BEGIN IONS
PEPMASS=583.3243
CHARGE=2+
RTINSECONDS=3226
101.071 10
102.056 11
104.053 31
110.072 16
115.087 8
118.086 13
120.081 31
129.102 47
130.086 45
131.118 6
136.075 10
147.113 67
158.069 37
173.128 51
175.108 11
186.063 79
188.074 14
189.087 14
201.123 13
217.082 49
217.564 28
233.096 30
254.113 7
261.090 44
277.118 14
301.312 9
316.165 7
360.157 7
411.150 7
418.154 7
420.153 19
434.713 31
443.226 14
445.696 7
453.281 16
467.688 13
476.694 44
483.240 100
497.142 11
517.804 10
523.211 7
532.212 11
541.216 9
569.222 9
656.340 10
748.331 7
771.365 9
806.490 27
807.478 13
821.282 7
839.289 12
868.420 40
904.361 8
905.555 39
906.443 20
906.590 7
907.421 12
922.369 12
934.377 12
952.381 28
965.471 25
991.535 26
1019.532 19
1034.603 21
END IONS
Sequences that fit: {"MEVYRLGGIK": "near certain, 99%"}
Mods: none
Chemical formula: C52H88N14O14S
Calculated mass: 1164.6325 Da
Error: +1.3 ppm
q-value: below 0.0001
Protein match: Plakophilin-4 (Pkp4, Q68FH0)
Protein's organism: Mus musculus
Identified fragments: 102.056 is Imm-E; 104.053 is Imm-M; 129.102 is y1-H2O+; 130.086 is y1-NH3+; 136.075 is Imm-Y; 147.113 is y1+; 233.096 is a2+; 261.090 is b2+; 360.157 is b3+; 453.281 is y8++; 517.804 is y9++; 806.490 is y7+; 905.555 is y8+; 906.443 is b8+; 991.535 is a9+; 1019.532 is b9+; 1034.603 is y9+

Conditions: Sample origin: Mus musculus. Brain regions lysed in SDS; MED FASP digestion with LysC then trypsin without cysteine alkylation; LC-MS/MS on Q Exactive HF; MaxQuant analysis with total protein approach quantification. Recorded for this sample: strain: C57BL/10J; extract: SDS lysate, MED FASP LysC and trypsin digest. The protease used was trypsin. Fragmentation: HCD; instrument: Q Exactive HF.